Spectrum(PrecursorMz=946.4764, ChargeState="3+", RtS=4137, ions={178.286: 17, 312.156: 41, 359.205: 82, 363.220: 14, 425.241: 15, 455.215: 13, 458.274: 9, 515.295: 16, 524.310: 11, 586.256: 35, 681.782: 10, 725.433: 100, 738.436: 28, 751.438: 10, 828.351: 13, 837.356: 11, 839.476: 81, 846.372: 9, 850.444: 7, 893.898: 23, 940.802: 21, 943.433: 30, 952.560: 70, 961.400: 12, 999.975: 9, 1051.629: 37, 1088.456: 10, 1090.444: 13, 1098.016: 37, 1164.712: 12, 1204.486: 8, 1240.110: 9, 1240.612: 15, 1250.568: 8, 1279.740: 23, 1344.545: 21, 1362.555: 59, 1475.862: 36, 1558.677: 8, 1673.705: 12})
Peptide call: PIEDMPYDENGTPVDIVLNPLGVPSR
Reliability: confident
Mods: none
Molecular formula: C125H197N31O42S
Calculated mass: 2836.3953 Da
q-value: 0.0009
From protein: DNA-directed RNA polymerase subunit beta (rpoB, P0A8V4)
Protein positions: 1081-1106
Protein's organism: Escherichia coli
Measured neutral mass: 2836.407 Da
Order taken from the database: P1-D4, P6-Y7, G11-T12, P13-V14, P20-L21, P24-R26
Peak annotations: int. PVD = 312.156, y3+ = 359.205, y7++ = 363.220, int. PVDI = 425.241, b4+ = 455.215, y4+ = 458.274, y5+ = 515.295, int. PVDIV = 524.310, b5+ = 586.256, y7+ = 725.433, y14++ = 738.436, y8+ = 839.476, b7+ = 846.372, prec-NH3+++ = 940.802, y9+ = 952.560, b8+ = 961.400, y10+ = 1051.629, b9+ = 1090.444, y11+ = 1164.712, b10+ = 1204.486, y23-H2O++ = 1240.612, y12+ = 1279.740, b12-H2O+ = 1344.545, b12+ = 1362.555, y14+ = 1475.862, b14+ = 1558.677, b15+ = 1673.705

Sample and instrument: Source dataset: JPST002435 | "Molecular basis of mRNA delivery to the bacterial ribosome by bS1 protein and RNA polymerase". This one is from Escherichia coli. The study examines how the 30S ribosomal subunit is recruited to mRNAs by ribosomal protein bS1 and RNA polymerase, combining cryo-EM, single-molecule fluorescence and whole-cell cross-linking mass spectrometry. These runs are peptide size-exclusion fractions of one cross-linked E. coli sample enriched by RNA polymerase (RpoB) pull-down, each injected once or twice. Proteins were proteolysed with trypsin. Instrument used: Orbitrap Fusion Lumos. Fragmentation used: HCD.